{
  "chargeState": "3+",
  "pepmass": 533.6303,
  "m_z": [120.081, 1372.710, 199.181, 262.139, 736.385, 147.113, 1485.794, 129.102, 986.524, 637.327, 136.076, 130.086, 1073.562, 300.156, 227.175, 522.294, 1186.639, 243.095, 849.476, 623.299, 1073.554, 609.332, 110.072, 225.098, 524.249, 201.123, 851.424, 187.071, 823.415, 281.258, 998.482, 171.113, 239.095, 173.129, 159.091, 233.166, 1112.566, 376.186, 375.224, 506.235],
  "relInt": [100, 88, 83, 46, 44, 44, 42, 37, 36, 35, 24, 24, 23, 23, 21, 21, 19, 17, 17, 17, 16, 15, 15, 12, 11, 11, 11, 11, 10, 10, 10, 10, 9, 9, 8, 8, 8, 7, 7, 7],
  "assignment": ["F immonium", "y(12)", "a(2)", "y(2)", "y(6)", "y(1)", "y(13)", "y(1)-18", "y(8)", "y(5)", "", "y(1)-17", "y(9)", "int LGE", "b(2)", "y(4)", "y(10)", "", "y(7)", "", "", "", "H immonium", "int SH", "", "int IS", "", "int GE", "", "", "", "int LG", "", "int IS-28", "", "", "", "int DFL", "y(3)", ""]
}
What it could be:
#1 ILGEISHIVDFLDK [0.99]
Calculated monoisotopic mass: 1597.8716 Da | Precursor error: -1.6 ppm | Cleavages seen: 12 of 13 | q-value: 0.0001 | Protein match: Cytochrome P450 2X7 (cyp2x7, F1QSM3) | Protein positions: 144-157 | Order not fixed by the main ion series: G3-E4

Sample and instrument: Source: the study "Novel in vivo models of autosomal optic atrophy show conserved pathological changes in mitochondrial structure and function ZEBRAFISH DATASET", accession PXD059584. Organism: Danio rerio. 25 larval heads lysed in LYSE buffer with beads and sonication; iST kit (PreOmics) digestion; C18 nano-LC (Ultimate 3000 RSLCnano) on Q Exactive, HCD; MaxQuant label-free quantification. Sample details: material: larval heads. Digestion was done with trypsin. The instrument used was Q Exactive. Peaks come from MaxQuant's processed lists, in which most multiply charged fragments are given as 1+.